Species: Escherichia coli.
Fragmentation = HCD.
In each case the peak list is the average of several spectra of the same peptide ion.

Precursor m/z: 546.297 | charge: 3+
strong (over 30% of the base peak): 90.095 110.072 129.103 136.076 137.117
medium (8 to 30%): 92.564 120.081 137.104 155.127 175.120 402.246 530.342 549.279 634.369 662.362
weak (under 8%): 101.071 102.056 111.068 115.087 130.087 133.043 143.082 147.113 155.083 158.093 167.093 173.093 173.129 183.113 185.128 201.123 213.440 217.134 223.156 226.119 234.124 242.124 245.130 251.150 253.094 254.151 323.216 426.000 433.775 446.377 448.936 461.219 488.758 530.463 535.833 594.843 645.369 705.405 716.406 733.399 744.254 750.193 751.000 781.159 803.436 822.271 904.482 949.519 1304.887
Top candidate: RAYASLATSADKGAVR, 0.99
Modifications: none | Molecular formula: C69H117N23O23 | Monoisotopic mass: 1635.8693 Da | Explained intensity: 25% | Stretches of unproven order: R1-S5, G13-V15
Fragment assignments:
immonium Y: 136.08
y1-NH3: 158.09
y1: 175.12
y4: 402.25
y5: 530.34
b5: 549.28
a6: 634.37
y6: 645.37
b6: 662.36
a7: 705.41
y7: 716.41
b7: 733.40
y8: 803.44
y9: 904.48